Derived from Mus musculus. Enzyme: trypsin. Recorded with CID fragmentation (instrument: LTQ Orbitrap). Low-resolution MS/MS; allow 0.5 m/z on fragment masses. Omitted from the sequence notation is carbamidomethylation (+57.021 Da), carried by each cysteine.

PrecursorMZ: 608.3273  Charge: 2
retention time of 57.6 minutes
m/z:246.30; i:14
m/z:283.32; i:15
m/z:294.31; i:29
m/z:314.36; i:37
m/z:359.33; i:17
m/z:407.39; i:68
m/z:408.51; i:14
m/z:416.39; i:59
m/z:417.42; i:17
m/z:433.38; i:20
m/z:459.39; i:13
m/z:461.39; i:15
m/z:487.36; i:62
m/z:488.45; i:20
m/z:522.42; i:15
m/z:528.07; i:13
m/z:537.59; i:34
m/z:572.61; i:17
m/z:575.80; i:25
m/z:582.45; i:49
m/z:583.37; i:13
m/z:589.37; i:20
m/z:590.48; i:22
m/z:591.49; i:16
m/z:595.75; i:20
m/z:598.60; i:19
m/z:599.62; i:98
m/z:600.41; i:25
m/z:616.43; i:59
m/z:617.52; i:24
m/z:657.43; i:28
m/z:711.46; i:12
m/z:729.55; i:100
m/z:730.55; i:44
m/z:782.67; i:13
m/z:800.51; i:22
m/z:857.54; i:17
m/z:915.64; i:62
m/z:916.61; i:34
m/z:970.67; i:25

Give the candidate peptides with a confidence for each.
AASAWLEAGLAR [99%]

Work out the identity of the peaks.
246.30	y2
359.33	y3
416.39	y4
616.43	y6
729.55	y7
915.64	y8
537.59	y10^2+
800.51	b8
857.54	b9
970.67	b10
283.32	b4-H2O
582.45	b6-H2O
711.46	b7-H2O
459.39	a5
487.36	b5 or y5
599.62	parent-H2O^2+
417.42	y4 isotope
583.37	b6-H2O isotope
617.52	y6 isotope
730.55	y7 isotope
916.61	y8 isotope

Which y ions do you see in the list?
y2, y3, y4, y6, y7, y8 and y10.

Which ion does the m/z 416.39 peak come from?
The ion observed at m/z 416.39 is y4. It represents the last 4 residues (GLAR), charge 1+.